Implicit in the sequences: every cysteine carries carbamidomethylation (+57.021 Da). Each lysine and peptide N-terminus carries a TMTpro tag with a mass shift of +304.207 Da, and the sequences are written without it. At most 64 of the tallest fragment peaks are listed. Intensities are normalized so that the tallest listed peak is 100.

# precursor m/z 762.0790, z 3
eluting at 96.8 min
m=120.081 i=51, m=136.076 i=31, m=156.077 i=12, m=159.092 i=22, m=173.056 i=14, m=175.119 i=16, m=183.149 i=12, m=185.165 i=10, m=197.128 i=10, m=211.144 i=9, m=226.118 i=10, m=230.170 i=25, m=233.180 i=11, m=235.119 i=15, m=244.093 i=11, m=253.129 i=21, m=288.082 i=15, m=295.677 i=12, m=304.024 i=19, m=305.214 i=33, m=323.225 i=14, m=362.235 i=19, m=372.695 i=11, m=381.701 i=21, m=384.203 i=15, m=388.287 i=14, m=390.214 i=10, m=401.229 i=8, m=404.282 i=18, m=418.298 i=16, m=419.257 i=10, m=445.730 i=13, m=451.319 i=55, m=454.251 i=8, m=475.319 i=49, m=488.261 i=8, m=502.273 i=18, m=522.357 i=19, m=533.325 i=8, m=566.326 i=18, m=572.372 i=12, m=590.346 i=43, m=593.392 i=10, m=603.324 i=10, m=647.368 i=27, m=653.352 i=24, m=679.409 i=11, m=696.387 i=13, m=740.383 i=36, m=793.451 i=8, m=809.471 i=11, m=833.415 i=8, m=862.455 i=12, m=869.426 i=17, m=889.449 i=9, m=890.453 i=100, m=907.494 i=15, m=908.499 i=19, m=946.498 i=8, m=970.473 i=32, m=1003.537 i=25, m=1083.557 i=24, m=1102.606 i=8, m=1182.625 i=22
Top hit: GLDGDQLVVLTESPFRPH
Estimated probability: 99%
PTMs: only the fixed ones
Theoretical neutral mass: 2283.2184 Da
Intensity explained: 51%
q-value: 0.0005
Species: Rattus norvegicus
Precursor neutral mass: 2283.215 Da
Cleavage: one end was not made by the enzyme
Labelled peaks: imm. F at 120.081 | y1 at 156.077 | DG internal at 173.056 | y2-H2O at 235.119 | DQ internal at 244.093 | y2 at 253.129 | DGD internal at 288.082 | tag ion at 305.214 | b1 at 362.235 | PFR internal at 401.229 | b2 at 475.319 | SPFR internal at 488.261 | b3 at 590.346 | b4 at 647.368 | y5 at 653.352 | y6 at 740.383 | a6 at 862.455 | y7 at 869.426 | b6 at 890.453 | y8 at 970.473 | b7 at 1003.537 | y9 at 1083.557 | b8 at 1102.606 | y10 at 1182.625

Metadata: Taxonomy: Rattus norvegicus. Male Wistar rats were fed the direct thyroid toxicant propylthiouracil or the indirect toxicant phenytoin at two doses for 2 or 4 weeks, or 4 weeks plus 2 weeks recovery, with vehicle-diet controls, to study thyroid toxicity by multi-omics. Liver and thyroid proteomes were measured in TMTpro 16-plex mixes, each combining treatment groups, controls and a pooled reference. The runs here are the two fractions of one liver TMT mix. The sample: strain: Wistar (RjHan:WI), male; material: liver; fraction: 2. Cleavage enzyme: trypsin. MS instrument: Q Exactive HF | fragmentation: HCD.